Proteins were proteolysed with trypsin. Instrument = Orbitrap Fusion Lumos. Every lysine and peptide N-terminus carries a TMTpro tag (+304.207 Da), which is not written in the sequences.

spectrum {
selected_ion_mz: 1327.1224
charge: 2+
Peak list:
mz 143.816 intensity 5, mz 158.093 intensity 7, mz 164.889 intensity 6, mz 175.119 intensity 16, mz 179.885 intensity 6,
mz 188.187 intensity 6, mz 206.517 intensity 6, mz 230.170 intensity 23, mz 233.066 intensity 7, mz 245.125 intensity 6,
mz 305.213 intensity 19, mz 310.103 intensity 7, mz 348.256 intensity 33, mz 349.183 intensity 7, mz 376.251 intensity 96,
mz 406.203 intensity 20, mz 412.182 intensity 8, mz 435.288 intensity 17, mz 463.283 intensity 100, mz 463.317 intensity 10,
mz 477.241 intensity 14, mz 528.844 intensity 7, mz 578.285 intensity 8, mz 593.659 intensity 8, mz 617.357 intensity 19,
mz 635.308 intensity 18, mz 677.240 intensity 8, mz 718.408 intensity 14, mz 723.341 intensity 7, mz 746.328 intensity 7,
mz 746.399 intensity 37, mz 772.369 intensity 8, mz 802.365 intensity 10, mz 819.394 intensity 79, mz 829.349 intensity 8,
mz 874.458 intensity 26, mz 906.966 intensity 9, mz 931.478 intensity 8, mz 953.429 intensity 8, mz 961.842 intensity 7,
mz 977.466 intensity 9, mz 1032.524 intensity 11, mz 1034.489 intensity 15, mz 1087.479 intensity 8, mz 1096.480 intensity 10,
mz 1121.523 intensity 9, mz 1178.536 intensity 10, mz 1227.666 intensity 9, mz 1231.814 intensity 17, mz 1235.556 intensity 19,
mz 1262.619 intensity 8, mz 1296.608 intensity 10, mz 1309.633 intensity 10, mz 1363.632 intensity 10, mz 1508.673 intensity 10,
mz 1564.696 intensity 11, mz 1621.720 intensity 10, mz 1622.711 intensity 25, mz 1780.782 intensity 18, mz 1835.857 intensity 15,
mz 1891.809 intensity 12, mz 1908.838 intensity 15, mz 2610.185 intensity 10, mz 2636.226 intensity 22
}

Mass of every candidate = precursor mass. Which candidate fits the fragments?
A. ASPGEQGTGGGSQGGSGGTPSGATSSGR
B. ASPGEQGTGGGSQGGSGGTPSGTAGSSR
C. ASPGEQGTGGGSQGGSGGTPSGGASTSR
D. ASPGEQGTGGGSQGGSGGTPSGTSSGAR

Option B: ASPGEQGTGGGSQGGSGGTPSGTAGSSR. A count of matched b and y ions gives 20 for A, 22 for B, 19 for C and 20 for D.

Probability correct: 99%
Peak annotations: y1 = 175.119; y3 = 349.183; y4 = 406.203; y5 = 477.241; y6 = 578.285; y7 = 635.308; y9 = 819.394; y11 = 977.466; y12 = 1034.489; y13 = 1121.523; y14 = 1178.536; y15 = 1235.556; y16 = 1363.632; y19 = 1564.696; y20 = 1621.720; b1 = 376.251; b2 = 463.283; b4 = 617.357; b5 = 746.399; b6 = 874.458; b7 = 931.478; b8 = 1032.524; y1-NH3 = 158.093; y2-NH3 = 245.125; y9-NH3 = 802.365; y26-NH3++ = 1087.479; a1 = 348.256; a2 = 435.288; a5 = 718.408; internal PGEQ = 412.182; tag ion = 305.213